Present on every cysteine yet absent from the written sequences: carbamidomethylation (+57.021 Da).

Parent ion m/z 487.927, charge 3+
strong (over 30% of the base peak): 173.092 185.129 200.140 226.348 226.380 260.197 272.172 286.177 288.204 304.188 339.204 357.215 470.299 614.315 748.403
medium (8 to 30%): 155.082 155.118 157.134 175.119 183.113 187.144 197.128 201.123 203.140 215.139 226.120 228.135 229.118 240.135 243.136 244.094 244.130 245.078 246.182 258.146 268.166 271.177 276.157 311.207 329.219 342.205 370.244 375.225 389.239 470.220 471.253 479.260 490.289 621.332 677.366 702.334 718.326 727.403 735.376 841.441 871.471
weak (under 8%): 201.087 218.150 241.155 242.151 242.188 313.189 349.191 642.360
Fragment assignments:
  276.157 y2
  389.239 y3
  490.289 y4
  621.332 y5
  735.376 y6
  370.244 b3
  614.315 b5
  727.403 b6
  841.441 b7
  258.146 y2-H2O
  240.135 b2-NH3
Candidates, best first: {"KQIEDLNMTLEK": "good"}
Modifications: none
Monoisotopic mass: 1460.7545 Da
Intensity explained: 10%
Protein's organism: Homo sapiens
Observed mass: 1460.759 Da
Residues the ladder does not order: K1-I3, E4-D5, E11-K12

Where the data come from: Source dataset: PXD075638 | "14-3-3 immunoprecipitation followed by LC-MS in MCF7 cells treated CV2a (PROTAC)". Sample origin: Homo sapiens. Sample details: strain: MCF7; material: cells; extract: pan-14-3-3 immunoprecipitation. Cleavage enzyme: trypsin. Tandem mass spectra were obtained on Orbitrap Exploris 480 by means of HCD fragmentation.